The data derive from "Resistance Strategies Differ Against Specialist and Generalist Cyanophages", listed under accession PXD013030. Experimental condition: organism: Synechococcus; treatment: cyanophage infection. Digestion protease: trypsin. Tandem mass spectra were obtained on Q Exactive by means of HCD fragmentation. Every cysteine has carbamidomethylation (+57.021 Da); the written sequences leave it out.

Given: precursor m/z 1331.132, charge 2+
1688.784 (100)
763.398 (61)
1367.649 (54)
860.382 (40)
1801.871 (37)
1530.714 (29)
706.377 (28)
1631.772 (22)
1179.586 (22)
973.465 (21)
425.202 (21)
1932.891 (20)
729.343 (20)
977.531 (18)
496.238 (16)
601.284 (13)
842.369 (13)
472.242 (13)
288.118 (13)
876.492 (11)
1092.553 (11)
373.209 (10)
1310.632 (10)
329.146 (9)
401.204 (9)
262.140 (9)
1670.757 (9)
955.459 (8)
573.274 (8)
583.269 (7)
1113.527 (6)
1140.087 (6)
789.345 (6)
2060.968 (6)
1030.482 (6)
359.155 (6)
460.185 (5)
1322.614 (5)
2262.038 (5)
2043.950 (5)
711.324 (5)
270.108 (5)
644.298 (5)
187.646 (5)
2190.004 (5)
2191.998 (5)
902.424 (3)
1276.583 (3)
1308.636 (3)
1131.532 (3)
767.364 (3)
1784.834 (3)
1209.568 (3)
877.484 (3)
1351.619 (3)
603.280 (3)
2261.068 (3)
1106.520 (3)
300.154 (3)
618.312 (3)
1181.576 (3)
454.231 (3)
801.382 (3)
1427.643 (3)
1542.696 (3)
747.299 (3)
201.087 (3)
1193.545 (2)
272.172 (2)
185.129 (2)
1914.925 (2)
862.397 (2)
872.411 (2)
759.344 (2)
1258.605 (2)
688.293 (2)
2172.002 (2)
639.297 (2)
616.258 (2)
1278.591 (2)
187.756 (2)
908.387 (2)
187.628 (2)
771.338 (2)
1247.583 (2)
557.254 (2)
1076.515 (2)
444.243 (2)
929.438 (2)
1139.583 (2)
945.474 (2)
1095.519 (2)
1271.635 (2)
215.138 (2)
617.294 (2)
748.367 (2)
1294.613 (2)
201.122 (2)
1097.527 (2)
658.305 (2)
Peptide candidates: none found
Neutral mass: 2660.249 Da